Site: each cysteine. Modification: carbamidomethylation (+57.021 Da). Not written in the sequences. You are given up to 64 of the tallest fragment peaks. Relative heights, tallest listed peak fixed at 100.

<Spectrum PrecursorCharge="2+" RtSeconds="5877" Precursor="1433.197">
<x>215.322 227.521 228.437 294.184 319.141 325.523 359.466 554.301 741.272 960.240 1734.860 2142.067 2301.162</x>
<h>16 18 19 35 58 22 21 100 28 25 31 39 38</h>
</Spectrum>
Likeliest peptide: NGFFVCPSDSLAVIADNIDYIPYFK
P(correct): 60%
Lower-ranked matches: anything else (40%)
Precursor neutral mass: 2864.379 Da
Fragment matches: 294.184 is y2+; 319.141 is b3+; 554.301 is y4+

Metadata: Cleaved with trypsin. The technique used to fragment the peptides was HCD.